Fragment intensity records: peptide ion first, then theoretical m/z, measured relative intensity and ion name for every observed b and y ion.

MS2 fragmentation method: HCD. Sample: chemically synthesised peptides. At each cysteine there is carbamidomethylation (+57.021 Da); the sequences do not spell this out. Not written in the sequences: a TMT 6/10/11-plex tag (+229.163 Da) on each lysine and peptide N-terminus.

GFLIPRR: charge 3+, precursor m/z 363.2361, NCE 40
MZ=175.119|INT=749 [y1] MZ=214.640|INT=80 [y3^2+]
MZ=271.182|INT=60 [y4^2+] MZ=287.192|INT=599 [b1]
MZ=327.724|INT=20 [y5^2+] MZ=331.220|INT=10 [y2]
MZ=401.258|INT=20 [y6^2+] MZ=428.273|INT=150 [y3]
MZ=434.260|INT=999 [b2] MZ=541.357|INT=20 [y4]
MZ=547.344|INT=210 [b3] MZ=654.441|INT=10 [y5]
MZ=660.428|INT=10 [b4]

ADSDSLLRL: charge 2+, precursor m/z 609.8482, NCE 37
MZ=132.102|INT=30 [y1] MZ=288.203|INT=90 [y2]
MZ=301.207|INT=130 [b1] MZ=401.287|INT=40 [y3]
MZ=416.234|INT=450 [b2] MZ=503.266|INT=60 [b3]
MZ=514.371|INT=30 [y4] MZ=544.301|INT=370 [b8^2+]
MZ=601.403|INT=909 [y5] MZ=618.293|INT=999 [b4]
MZ=705.325|INT=539 [b5] MZ=716.430|INT=40 [y6]
MZ=803.462|INT=360 [y7] MZ=818.409|INT=549 [b6]
MZ=918.489|INT=100 [y8] MZ=931.493|INT=160 [b7]

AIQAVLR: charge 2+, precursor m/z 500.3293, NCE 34
MZ=175.119|INT=999 [y1] MZ=288.203|INT=70 [y2]
MZ=301.207|INT=260 [b1] MZ=387.271|INT=20 [y3]
MZ=414.291|INT=180 [b2] MZ=458.309|INT=60 [y4]
MZ=542.350|INT=340 [b3] MZ=586.367|INT=150 [y5]
MZ=613.387|INT=939 [b4] MZ=699.451|INT=250 [y6]
MZ=712.456|INT=799 [b5] MZ=825.540|INT=300 [b6]

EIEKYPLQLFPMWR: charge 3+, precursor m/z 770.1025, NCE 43
MZ=175.119|INT=889 [y1] MZ=359.213|INT=909 [b1]
MZ=361.198|INT=190 [y2] MZ=472.297|INT=300 [b2]
MZ=479.802|INT=739 [b4^2+] MZ=561.334|INT=999 [b5^2+]
MZ=589.292|INT=609 [y4] MZ=601.339|INT=440 [b3]
MZ=609.860|INT=210 [b6^2+] MZ=666.402|INT=589 [b7^2+]
MZ=730.432|INT=999 [b8^2+] MZ=736.360|INT=250 [y5]
MZ=786.974|INT=330 [b9^2+] MZ=849.444|INT=230 [y6]
MZ=854.484|INT=100 [y11^2+] MZ=860.508|INT=90 [b10^2+]
MZ=958.597|INT=70 [b4] MZ=977.503|INT=220 [y7]
MZ=1067.594|INT=50 [b13^2+] MZ=1090.587|INT=140 [y8]
MZ=1121.661|INT=60 [b5] MZ=1187.639|INT=509 [y9]
MZ=1350.703|INT=120 [y10]

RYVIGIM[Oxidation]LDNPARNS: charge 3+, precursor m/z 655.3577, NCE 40
MZ=106.050|INT=40 [y1] MZ=193.639|INT=130 [b1^2+]
MZ=272.646|INT=70 [y5^2+] MZ=275.171|INT=140 [b2^2+]
MZ=324.705|INT=130 [b3^2+] MZ=376.194|INT=80 [y3]
MZ=381.247|INT=110 [b4^2+] MZ=386.271|INT=110 [b1]
MZ=409.758|INT=559 [b5^2+] MZ=447.231|INT=100 [y4]
MZ=466.300|INT=529 [b6^2+] MZ=539.818|INT=230 [b7^2+]
MZ=544.284|INT=709 [y5] MZ=549.335|INT=60 [b2]
MZ=596.360|INT=50 [b8^2+] MZ=648.403|INT=150 [b3]
MZ=653.873|INT=160 [b9^2+] MZ=658.327|INT=999 [y6]
MZ=710.895|INT=140 [b10^2+] MZ=761.487|INT=100 [b4]
MZ=773.354|INT=420 [y7] MZ=818.509|INT=410 [b5]
MZ=886.438|INT=250 [y8] MZ=931.593|INT=200 [b6]

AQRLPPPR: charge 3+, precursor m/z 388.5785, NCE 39
MZ=175.119|INT=999 [y1] MZ=233.642|INT=60 [y4^2+]
MZ=272.172|INT=200 [y2] MZ=293.187|INT=789 [b3^2+]
MZ=301.207|INT=290 [b1] MZ=349.729|INT=460 [b4^2+]
MZ=368.235|INT=20 [y6^2+] MZ=369.224|INT=340 [y3]
MZ=398.256|INT=60 [b5^2+] MZ=429.266|INT=190 [b2]
MZ=466.277|INT=509 [y4] MZ=579.361|INT=120 [y5]
MZ=585.367|INT=20 [b3]

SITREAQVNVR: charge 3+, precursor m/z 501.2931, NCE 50
MZ=175.119|INT=999 [y1] MZ=274.187|INT=140 [y2]
MZ=317.202|INT=619 [b1] MZ=344.221|INT=110 [b4^2+]
MZ=388.230|INT=170 [y3] MZ=408.742|INT=120 [b5^2+]
MZ=430.286|INT=430 [b2] MZ=444.261|INT=130 [b6^2+]
MZ=487.299|INT=190 [y4] MZ=508.290|INT=250 [b7^2+]
MZ=531.334|INT=140 [b3] MZ=557.825|INT=20 [b8^2+]
MZ=593.339|INT=10 [y10^2+] MZ=614.846|INT=40 [b9^2+]
MZ=615.357|INT=110 [y5] MZ=686.394|INT=140 [y6]
MZ=815.437|INT=100 [y7] MZ=887.515|INT=20 [b6]
MZ=1015.573|INT=20 [b7]

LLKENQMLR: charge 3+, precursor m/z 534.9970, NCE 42
MZ=175.119|INT=999 [y1] MZ=288.203|INT=150 [y2]
MZ=343.254|INT=519 [b1] MZ=407.302|INT=370 [b3^2+]
MZ=419.243|INT=80 [y3] MZ=456.338|INT=190 [b2]
MZ=471.823|INT=380 [b4^2+] MZ=528.845|INT=709 [b5^2+]
MZ=547.302|INT=100 [y4] MZ=574.326|INT=100 [y7^2+]
MZ=592.874|INT=759 [b6^2+] MZ=630.868|INT=210 [y8^2+]
MZ=658.394|INT=120 [b7^2+] MZ=661.345|INT=280 [y5]
MZ=790.388|INT=150 [y6]

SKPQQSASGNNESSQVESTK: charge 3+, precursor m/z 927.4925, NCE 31
MZ=317.202|INT=44 [b1] MZ=337.734|INT=162 [b2^2+]
MZ=376.276|INT=250 [y1] MZ=450.289|INT=59 [b4^2+]
MZ=460.766|INT=29 [y6^2+] MZ=477.323|INT=235 [y2]
MZ=514.319|INT=220 [b5^2+] MZ=557.835|INT=191 [b6^2+]
MZ=564.355|INT=676 [y3] MZ=593.353|INT=382 [b7^2+]
MZ=636.869|INT=338 [b8^2+] MZ=665.380|INT=162 [b9^2+]
MZ=674.460|INT=294 [b2] MZ=693.398|INT=999 [y4]
MZ=722.401|INT=323 [b10^2+] MZ=779.423|INT=382 [b11^2+]
MZ=792.466|INT=676 [y5] MZ=843.944|INT=852 [b12^2+]
MZ=887.460|INT=485 [b13^2+] MZ=899.571|INT=73 [b4]
MZ=920.525|INT=264 [y6] MZ=930.976|INT=323 [b14^2+]
MZ=995.005|INT=691 [b15^2+] MZ=1007.557|INT=441 [y7]
MZ=1027.630|INT=103 [b5] MZ=1044.540|INT=485 [b16^2+]
MZ=1054.009|INT=103 [y18^2+] MZ=1094.589|INT=573 [y8]
MZ=1109.061|INT=309 [b17^2+] MZ=1114.662|INT=103 [b6]
MZ=1152.577|INT=103 [b18^2+] MZ=1185.699|INT=176 [b7]
MZ=1203.101|INT=59 [b19^2+] MZ=1223.632|INT=162 [y9]
MZ=1272.731|INT=88 [b8] MZ=1329.753|INT=59 [b9]
MZ=1337.675|INT=118 [y10] MZ=1443.796|INT=59 [b10]
MZ=1508.739|INT=73 [y12] MZ=1595.771|INT=73 [y13]